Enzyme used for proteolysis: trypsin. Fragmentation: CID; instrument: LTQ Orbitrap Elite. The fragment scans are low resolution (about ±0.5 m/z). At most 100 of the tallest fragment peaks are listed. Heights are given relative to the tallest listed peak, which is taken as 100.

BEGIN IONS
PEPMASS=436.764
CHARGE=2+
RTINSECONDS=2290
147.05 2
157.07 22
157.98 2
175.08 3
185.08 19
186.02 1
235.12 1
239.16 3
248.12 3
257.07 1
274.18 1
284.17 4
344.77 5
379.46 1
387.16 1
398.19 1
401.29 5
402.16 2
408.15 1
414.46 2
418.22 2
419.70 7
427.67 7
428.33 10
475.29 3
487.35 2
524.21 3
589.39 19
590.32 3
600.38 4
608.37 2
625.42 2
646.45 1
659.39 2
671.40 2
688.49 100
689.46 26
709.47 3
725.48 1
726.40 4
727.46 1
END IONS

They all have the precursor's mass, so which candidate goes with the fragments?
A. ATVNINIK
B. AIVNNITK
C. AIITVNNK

B: AIVNNITK.

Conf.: 99%
Peak assignments:
  248.12 y2 +TK
  475.29 y4 +NI
  589.39 y5 +N
  688.49 y6 +V
  344.77 y6(2+)
  401.29 y7(2+) +I
  185.08 b2 +AI
  284.17 b3 +V
  625.42 b6 +NNI
  726.40 b7 +T
  709.47 b7-NH3
  157.07 a2
  427.67 precursor-H2O(2+)
  590.32 y5 iso1
  689.46 y6 iso1
  727.46 b7 iso1